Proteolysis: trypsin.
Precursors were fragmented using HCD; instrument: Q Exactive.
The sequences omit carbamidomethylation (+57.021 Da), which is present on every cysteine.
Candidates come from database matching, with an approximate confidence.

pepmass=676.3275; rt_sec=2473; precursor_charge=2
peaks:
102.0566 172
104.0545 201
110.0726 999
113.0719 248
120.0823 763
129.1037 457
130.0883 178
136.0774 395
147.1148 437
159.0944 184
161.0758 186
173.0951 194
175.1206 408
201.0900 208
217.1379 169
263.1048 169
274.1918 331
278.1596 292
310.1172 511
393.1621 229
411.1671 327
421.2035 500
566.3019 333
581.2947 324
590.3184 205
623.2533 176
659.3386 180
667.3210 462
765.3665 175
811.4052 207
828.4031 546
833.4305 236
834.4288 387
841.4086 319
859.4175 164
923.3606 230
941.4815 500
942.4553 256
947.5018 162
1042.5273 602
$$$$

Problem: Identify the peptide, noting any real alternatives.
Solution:
1. DGHTLFDYEVR - secure

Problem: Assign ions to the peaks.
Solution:
y1 +R	175.1206
y2 +V	274.1918
y4 +YE	566.3019
y6 +FD	828.4031
y7 +L	941.4815
y8 +T	1042.5273
b3 +DGH	310.1172
b4 +T	411.1671
y9-H2O++	581.2947
b4-H2O	393.1621
p-H2O++	667.3210
int. FD	263.1048
imm(E)	102.0566
imm(H)	110.0726
imm(F)	120.0823
imm(Y)	136.0774

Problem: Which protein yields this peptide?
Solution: E3 ubiquitin-protein ligase UHRF1 (UHRF1, Q96T88), residues 54 to 64.

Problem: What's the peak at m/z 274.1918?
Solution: Peak m/z 274.1918 -> y2: the last 2 residues (VR), charge 1+.

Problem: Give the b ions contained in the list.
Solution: b3 and b4.

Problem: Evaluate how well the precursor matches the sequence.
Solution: Calc. m/z 676.3175, error +14.8 ppm.